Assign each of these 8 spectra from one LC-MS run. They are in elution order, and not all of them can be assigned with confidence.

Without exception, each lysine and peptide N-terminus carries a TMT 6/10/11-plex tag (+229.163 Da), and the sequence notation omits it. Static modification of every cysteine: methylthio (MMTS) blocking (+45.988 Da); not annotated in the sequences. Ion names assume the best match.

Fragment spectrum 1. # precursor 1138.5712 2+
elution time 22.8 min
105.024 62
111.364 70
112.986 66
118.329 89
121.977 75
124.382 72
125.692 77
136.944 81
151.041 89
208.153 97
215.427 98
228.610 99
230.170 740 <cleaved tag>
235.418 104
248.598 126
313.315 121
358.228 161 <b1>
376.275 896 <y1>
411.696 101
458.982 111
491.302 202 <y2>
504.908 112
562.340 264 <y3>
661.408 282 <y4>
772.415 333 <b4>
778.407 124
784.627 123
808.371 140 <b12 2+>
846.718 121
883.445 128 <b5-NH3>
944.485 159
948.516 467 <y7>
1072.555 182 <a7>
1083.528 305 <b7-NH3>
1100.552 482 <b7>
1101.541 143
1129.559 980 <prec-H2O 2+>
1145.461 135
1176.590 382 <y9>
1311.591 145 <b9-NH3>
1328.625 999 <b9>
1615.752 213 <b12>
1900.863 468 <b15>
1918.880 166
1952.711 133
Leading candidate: QREEQAEP[Oxidation]DGTEVADK 0.75

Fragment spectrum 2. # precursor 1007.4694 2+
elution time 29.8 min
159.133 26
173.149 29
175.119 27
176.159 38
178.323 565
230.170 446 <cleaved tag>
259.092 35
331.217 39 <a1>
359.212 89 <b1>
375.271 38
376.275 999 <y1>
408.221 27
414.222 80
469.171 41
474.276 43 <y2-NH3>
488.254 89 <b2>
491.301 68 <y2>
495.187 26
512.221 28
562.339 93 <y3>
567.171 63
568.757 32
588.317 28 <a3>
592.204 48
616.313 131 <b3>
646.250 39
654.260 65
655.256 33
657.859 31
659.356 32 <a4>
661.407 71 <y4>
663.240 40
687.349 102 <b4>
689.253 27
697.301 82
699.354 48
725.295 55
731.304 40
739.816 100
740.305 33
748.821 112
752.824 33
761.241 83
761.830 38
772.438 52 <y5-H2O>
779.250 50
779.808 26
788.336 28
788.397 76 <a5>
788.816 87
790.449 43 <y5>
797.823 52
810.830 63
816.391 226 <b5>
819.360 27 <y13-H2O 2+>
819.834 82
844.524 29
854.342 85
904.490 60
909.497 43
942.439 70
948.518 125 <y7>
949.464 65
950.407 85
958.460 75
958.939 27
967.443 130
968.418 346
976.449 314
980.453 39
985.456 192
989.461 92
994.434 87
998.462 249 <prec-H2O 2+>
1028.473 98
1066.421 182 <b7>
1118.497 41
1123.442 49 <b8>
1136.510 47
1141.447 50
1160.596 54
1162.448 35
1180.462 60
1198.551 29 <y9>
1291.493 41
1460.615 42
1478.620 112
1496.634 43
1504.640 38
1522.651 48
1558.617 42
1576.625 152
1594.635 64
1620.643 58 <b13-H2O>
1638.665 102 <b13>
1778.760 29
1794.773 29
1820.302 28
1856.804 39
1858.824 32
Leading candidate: EEQAEPDGTEVADK, carrying a calcium ion in place of two protons (+37.947 Da) at an undetermined site 0.90

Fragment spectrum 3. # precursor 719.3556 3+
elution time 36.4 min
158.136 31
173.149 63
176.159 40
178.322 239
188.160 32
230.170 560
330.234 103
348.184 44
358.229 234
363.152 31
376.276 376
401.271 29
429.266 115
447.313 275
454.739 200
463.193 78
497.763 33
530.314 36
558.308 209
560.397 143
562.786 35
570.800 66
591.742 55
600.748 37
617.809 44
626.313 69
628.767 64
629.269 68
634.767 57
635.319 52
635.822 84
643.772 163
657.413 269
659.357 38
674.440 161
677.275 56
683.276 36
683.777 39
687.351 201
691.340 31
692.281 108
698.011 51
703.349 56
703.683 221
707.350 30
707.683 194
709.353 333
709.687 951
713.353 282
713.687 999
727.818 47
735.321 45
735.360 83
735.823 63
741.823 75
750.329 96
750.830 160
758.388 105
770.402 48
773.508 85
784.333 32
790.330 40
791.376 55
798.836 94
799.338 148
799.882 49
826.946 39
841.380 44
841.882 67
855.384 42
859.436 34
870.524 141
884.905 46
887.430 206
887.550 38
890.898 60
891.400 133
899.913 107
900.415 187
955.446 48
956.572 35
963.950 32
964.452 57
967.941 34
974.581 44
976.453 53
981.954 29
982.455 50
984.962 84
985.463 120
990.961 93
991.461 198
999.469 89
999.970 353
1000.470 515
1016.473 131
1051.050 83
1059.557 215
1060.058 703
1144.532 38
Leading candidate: no peptide assigned

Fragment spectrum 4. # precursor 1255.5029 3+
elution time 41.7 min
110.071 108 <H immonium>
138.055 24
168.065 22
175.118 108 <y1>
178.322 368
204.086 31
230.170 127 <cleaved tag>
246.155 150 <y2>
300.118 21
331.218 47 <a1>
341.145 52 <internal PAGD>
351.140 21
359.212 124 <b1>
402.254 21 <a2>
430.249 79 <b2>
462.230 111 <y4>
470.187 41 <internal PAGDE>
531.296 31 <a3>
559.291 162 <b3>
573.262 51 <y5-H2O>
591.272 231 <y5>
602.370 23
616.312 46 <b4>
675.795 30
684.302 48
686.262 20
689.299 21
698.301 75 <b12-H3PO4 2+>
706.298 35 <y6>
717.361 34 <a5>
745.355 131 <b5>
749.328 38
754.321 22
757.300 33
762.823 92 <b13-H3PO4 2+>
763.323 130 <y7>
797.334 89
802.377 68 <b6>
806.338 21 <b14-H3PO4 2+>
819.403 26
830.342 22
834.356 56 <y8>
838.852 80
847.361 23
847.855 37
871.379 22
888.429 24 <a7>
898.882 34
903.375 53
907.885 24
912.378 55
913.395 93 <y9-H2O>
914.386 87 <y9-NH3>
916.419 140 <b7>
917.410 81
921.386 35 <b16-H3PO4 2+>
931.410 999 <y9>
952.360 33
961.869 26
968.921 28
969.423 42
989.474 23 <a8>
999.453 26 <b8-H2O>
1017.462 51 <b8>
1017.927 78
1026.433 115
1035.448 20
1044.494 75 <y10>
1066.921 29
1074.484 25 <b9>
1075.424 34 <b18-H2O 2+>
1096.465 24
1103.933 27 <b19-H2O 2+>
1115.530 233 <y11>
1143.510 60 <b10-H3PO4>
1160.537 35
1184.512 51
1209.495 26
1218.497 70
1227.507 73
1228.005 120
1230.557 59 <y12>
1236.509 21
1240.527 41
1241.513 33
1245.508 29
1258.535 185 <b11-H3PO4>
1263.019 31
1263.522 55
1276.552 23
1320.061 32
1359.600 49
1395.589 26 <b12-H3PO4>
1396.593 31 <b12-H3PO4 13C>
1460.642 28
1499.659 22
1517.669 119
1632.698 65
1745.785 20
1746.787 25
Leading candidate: EAEGEGNTGS[Phospho]DHQ[Deamidated]STELDGT[Phospho]QDAIPAGDESEAR at M+1 0.50; or EAEGEGNTGS[Phospho]DHQSTELDGT[Phospho]Q[Deamidated]DAIPAGDESEAR at M+1 0.35

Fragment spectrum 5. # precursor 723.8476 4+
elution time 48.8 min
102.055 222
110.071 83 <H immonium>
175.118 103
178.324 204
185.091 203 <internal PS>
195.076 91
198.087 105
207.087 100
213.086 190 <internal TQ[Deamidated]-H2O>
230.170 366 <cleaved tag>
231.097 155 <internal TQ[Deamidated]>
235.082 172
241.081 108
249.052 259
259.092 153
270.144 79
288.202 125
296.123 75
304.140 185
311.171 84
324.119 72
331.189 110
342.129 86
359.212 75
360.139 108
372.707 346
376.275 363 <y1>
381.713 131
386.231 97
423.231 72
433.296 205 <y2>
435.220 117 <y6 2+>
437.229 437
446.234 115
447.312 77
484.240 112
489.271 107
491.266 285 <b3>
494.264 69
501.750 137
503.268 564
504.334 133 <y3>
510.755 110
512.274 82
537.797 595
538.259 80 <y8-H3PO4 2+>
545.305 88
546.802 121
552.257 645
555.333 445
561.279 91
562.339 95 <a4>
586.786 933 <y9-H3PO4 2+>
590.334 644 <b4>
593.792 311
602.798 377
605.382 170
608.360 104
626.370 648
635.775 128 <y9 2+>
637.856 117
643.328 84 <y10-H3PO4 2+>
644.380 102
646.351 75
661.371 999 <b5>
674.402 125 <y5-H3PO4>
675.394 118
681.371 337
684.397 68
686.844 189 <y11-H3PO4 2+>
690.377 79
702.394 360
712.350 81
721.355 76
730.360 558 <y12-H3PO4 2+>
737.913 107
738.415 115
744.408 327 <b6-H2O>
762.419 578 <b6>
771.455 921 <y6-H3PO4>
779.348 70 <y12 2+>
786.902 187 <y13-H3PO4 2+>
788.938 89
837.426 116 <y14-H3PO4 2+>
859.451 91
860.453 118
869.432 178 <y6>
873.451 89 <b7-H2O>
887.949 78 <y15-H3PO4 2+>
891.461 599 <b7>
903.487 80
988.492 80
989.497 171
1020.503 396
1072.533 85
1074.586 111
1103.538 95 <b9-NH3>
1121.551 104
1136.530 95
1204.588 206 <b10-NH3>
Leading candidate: SSSVATQ[Deamidated]QTTLSSIPS[Phospho]HPST[Phospho]AGK at M+1 0.90

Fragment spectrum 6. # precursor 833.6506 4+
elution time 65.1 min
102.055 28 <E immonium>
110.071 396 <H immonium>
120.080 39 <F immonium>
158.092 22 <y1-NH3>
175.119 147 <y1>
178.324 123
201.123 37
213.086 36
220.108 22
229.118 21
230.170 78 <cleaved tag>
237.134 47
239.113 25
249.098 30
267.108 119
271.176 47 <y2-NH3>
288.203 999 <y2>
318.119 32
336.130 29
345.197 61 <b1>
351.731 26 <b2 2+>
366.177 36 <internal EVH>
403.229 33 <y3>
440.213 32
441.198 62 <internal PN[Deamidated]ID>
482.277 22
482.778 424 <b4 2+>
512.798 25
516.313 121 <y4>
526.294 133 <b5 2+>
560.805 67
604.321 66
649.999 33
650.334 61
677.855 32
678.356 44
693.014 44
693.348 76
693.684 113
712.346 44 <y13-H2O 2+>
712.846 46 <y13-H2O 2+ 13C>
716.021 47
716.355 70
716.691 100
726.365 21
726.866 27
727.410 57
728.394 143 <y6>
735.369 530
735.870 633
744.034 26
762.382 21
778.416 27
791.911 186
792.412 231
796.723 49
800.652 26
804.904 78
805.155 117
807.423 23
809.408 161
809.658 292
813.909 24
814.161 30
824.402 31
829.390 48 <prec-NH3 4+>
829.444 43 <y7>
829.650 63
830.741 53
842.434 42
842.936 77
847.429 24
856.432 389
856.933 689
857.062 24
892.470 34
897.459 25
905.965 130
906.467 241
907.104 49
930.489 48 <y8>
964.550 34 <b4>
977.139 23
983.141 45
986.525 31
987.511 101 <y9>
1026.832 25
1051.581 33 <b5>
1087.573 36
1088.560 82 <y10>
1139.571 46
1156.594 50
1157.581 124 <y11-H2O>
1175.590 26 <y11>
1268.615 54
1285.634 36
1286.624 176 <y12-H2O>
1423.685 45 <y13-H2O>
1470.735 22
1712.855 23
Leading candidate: DKFDSCSFDLEVHESTGTTPN[Deamidated]IDIR 0.98

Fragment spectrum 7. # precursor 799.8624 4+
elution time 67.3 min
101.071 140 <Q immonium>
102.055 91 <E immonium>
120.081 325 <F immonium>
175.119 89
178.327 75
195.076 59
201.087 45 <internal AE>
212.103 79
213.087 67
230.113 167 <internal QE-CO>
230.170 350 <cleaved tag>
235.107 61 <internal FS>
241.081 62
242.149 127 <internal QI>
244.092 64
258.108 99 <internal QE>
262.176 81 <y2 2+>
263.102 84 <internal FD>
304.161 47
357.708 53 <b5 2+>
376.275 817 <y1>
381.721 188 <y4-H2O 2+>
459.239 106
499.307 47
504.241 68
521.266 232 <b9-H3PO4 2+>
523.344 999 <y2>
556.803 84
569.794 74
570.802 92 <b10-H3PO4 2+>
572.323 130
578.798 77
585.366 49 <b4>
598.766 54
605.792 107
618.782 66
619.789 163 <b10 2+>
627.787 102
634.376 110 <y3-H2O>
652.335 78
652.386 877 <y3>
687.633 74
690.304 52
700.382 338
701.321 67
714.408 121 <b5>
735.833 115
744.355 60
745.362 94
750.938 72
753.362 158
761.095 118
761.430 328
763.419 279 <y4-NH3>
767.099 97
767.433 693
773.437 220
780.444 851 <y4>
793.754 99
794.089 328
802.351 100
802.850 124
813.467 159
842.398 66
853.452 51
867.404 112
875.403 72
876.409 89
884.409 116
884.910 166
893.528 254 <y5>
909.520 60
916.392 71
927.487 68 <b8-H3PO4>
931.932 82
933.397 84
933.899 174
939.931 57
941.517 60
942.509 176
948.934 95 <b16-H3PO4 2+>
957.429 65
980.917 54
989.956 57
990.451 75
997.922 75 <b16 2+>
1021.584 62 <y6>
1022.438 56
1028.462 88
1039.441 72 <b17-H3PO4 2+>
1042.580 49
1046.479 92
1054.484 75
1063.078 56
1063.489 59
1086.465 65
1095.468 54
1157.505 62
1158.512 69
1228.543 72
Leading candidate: RAGAEGS[Phospho]SNVFSMFDQ[Deamidated]T[Phospho]QIQEFK 0.65; or RAGAEGSS[Phospho]NVFSMFDQT[Phospho]QIQEFK at M+1 0.15; or RAGAEGS[Phospho]SNVFSMFDQT[Phospho]QIQEFK at M+1 0.10

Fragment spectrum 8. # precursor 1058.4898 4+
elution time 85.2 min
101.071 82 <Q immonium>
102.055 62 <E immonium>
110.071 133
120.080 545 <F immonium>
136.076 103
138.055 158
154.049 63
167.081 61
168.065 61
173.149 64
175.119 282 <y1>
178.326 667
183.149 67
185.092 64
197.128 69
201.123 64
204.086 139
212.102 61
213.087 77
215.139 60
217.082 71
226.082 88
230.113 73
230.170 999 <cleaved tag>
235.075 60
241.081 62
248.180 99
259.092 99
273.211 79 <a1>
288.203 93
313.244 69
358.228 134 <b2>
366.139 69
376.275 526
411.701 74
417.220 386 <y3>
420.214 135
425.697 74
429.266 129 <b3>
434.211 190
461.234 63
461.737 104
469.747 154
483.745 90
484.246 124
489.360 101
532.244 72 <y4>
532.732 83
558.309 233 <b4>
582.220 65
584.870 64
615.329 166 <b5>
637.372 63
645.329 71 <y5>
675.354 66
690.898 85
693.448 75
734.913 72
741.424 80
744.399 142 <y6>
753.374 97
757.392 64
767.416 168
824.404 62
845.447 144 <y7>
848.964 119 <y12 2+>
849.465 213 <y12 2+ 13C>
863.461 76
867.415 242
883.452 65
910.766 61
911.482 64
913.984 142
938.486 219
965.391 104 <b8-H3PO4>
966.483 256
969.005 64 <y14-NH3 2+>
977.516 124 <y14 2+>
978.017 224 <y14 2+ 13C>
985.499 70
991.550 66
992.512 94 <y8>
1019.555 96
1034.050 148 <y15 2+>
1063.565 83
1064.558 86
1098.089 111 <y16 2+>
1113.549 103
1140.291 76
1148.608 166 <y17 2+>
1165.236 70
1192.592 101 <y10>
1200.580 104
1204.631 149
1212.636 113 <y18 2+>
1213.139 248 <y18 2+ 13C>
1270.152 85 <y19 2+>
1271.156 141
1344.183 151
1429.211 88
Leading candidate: AGAEGS[Phospho]S[Phospho]NVFSM[Oxidation]FDQTQIQEFKEAFTVIDQNR at M+2 0.90; or AGAEGS[Phospho]SNVFS[Phospho]M[Oxidation]FDQTQIQEFKEAFTVIDQNR at M+2 0.05

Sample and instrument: The sample analysed here came from Mus musculus. The study asks how the natural compound Corylin delays aging in mice, using proteome, phosphoproteome and lysine acetylome profiling of quadriceps, kidney and liver from male and female mice. Young, aged, and aged Corylin-treated mice are compared, with samples multiplexed by TMT 10-plex labeling alongside a pooled reference channel. These runs are the phosphoproteome part. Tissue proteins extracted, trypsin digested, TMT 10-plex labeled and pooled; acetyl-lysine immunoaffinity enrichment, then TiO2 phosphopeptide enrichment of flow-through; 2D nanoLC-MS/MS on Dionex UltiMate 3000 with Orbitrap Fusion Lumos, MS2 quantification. Enzymatic digestion was performed using trypsin. Tandem mass spectra were obtained on Orbitrap Fusion Lumos.